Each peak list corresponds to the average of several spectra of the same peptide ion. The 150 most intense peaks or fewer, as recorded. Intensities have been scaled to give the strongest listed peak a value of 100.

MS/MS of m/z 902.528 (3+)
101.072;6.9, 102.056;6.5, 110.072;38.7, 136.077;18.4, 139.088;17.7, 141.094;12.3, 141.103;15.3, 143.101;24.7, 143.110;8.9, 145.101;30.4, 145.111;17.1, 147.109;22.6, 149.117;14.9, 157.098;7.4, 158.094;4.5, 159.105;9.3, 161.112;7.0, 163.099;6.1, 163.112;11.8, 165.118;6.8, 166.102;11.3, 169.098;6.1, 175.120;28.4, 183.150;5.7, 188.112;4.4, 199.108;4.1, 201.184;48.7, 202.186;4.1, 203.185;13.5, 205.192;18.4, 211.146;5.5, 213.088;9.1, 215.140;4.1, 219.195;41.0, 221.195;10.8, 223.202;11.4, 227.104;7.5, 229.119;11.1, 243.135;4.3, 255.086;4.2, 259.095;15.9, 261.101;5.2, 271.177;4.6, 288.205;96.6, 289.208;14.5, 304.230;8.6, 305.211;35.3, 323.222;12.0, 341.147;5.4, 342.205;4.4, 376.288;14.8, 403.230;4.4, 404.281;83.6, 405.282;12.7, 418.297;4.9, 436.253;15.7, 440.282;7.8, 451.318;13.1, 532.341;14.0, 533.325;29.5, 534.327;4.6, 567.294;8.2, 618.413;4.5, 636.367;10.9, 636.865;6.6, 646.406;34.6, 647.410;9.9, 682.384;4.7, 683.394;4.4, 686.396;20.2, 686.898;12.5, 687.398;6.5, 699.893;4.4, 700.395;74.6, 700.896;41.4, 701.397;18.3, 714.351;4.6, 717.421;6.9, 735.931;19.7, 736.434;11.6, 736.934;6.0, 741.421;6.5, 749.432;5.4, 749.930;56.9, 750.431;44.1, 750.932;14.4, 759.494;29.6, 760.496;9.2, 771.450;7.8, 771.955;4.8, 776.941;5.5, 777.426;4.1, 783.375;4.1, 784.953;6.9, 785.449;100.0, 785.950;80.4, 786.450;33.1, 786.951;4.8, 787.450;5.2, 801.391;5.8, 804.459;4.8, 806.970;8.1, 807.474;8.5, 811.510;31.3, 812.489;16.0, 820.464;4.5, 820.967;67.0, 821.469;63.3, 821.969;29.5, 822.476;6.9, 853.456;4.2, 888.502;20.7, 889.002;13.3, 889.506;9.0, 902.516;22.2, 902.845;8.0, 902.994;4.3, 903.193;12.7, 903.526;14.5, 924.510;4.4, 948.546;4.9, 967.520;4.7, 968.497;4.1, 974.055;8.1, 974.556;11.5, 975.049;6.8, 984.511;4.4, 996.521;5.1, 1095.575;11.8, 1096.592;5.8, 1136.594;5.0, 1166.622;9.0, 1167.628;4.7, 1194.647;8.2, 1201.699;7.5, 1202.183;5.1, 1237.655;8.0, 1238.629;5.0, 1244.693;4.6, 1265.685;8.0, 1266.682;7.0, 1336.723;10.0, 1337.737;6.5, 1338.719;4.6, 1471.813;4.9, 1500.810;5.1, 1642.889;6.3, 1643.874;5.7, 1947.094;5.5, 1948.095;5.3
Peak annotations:
102.056	immonium E
158.094	y1-17
175.120	y1
271.177	y2-17
288.205	y2
289.208	y2 M+1
305.211	whole tag
341.147	internal PEN
376.288	a1
403.230	y3
404.281	b1
405.282	b1 M+1
533.325	b2
534.327	b2 M+1
618.413	a3
646.406	b3
647.410	b3 M+1
687.398	y15(3+)
759.494	b4
760.496	b4 M+1
811.510	y7
974.055	y14(2+)
974.556	y14(2+) M+1
975.049	y14(2+) M+2
1947.094	y14
1948.095	y14 M+1
Top hit: [+304.2054]-VELLPENSEFK[+304.2054]PIVVDLR, probability 90%
Formula: C110[13C]14H205N29[15N]2O35 | Bonds covered: 8 of 17 | Protein match: LexA repressor (lexA, P0A7C2) | Organism: Escherichia coli | Order not fixed by the main ion series: P5-K11, P12-V15

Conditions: Species: Escherichia coli. Fragmentation used: HCD.